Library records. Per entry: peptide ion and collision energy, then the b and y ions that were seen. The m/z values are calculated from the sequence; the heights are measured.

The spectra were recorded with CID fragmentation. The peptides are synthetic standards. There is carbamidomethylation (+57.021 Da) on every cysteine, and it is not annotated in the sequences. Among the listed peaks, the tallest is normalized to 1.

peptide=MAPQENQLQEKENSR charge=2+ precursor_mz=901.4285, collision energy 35
376.194;0.02 [y3+]
505.237;0.03 [y4+]
633.331;0.06 [y5+]
687.834;0.02 [y11++]
762.374;0.04 [y6+]
800.390;1.00 [y13++]
835.908;0.05 [y14++]
890.433;0.03 [y7+]
1003.517;0.04 [y8+]
1131.575;0.02 [y9+]
1169.526;0.02 [b10+]
1245.618;0.06 [y10+]
1374.661;0.03 [y11+]
1426.663;0.01 [b12+]

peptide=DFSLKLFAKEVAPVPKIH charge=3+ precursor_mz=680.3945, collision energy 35
263.103;0.08 [b2+]
269.161;0.09 [y2+]
296.160;0.01 [b5++]
297.192;0.02 [y5++]
345.719;0.13 [y6++]
350.135;0.09 [b3+]
352.703;0.01 [b6++]
381.237;0.07 [y7++]
397.256;0.03 [y3+]
426.237;0.02 [b7++]
430.771;0.03 [y8++]
461.755;0.02 [b8++]
463.219;0.07 [b4+]
494.309;0.70 [y4+]
495.293;0.38 [y9++]
525.803;0.05 [b9++]
559.340;0.08 [y10++]
590.324;0.27 [b10++]
591.314;0.15 [b5+]
593.377;0.25 [y5+]
594.859;0.17 [y11++]
639.858;0.22 [b11++]
668.393;0.21 [y12++]
690.430;1.00 [y6+]
704.398;0.14 [b6+]
723.903;0.08 [b13++]
724.935;0.19 [y13++]
761.467;0.49 [y7+]
773.437;0.19 [b14++]
788.982;0.12 [y14++]
821.964;0.05 [b15++]
845.524;0.11 [y15++]
851.466;0.19 [b7+]
860.535;0.22 [y8+]
886.011;0.09 [b16++]
889.040;0.17 [y16++]
922.503;0.24 [b8+]
942.553;0.47 [b17++]
962.575;0.02 [y17++]
989.578;0.09 [y9+]
1050.598;0.06 [b9+]
1117.673;0.01 [y10+]
1179.641;0.02 [b10+]
1188.710;0.03 [y11+]
1278.709;0.03 [b11+]
1349.746;0.05 [b12+]
1545.868;0.01 [b14+]

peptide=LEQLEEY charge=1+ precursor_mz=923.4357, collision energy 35
371.193;0.16 [b3+]
440.166;0.02 [y3+]
484.277;0.12 [b4+]
553.250;0.03 [y4+]
613.319;0.45 [b5+]
681.309;0.15 [y5+]
742.362;1.00 [b6+]

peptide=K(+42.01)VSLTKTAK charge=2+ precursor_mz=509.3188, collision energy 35
147.113;0.02 [y1+]
218.150;0.03 [y2+]
270.181;0.17 [b2+]
286.176;0.01 [b5++]
319.198;0.05 [y3+]
357.213;0.08 [b3+]
374.732;0.02 [y7++]
400.747;0.02 [b7++]
424.266;0.02 [y8++]
436.266;0.02 [b8++]
447.293;0.05 [y4+]
470.297;0.03 [b4+]
548.340;0.10 [y5+]
571.345;0.03 [b5+]
661.424;0.11 [y6+]
699.440;0.03 [b6+]
748.456;1.00 [y7+]
800.488;0.04 [b7+]
847.525;0.07 [y8+]
871.525;0.13 [b8+]

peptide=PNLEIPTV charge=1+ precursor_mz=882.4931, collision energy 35
316.187;0.03 [y3+]
325.187;0.11 [b3+]
429.271;0.03 [y4+]
454.230;0.30 [b4+]
567.314;1.00 [b5+]
664.366;0.04 [b6+]
765.414;0.10 [b7+]

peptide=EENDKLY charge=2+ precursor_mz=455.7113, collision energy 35
182.081;1.00 [y1+]
259.092;0.05 [b2+]
295.165;0.09 [y2+]
326.669;0.05 [y5++]
423.260;0.31 [y3+]
538.287;0.06 [y4+]
616.257;0.03 [b5+]
652.330;0.16 [y5+]
729.341;0.14 [b6+]

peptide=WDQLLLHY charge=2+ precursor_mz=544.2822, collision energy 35
182.081;0.15 [y1+]
273.158;0.05 [y4++]
302.114;0.50 [b2+]
319.140;0.95 [y2+]
393.729;0.06 [y6++]
430.172;0.42 [b3+]
432.224;0.80 [y3+]
451.243;0.03 [y7++]
453.745;0.42 [b7++]
656.340;0.33 [b5+]
658.392;0.92 [y5+]
769.424;0.60 [b6+]
786.451;1.00 [y6+]
901.478;0.39 [y7+]
906.483;0.22 [b7+]

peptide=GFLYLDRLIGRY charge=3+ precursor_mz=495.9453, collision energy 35
205.097;0.18 [b2+]
254.648;0.04 [y4++]
311.190;0.04 [y5++]
318.181;0.19 [b3+]
338.182;0.02 [y2+]
389.240;0.05 [y6++]
395.204;0.31 [y3+]
433.232;0.12 [b7++]
446.754;0.17 [y7++]
481.245;0.19 [b4+]
489.774;0.09 [b8++]
503.296;0.40 [y8++]
508.288;0.18 [y4+]
546.316;0.32 [b9++]
584.827;0.91 [y9++]
594.329;0.05 [b5+]
621.372;0.06 [y5+]
641.369;1.00 [y10++]
652.877;0.02 [b11++]
865.457;0.05 [b7+]
892.500;0.02 [y7+]
978.541;0.08 [b8+]

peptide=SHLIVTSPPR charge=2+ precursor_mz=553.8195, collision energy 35
175.119;0.04 [y1+]
225.098;0.58 [b2+]
272.172;0.02 [y2+]
275.671;0.02 [b5++]
338.182;0.87 [b3+]
369.224;0.51 [y3+]
451.266;0.58 [b4+]
456.257;0.34 [y4+]
510.303;0.11 [y9++]
651.382;0.19 [b6+]
656.373;0.97 [y6+]
738.414;0.24 [b7+]
769.457;1.00 [y7+]
835.467;0.01 [b8+]
882.541;0.93 [y8+]
932.520;0.01 [b9+]

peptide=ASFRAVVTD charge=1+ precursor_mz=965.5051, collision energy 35
462.246;0.32 [b4+]
533.283;0.08 [b5+]
632.352;0.18 [b6+]
660.367;0.08 [y6+]
731.420;0.32 [b7+]
807.436;0.15 [y7+]
832.468;1.00 [b8+]
894.468;0.04 [y8+]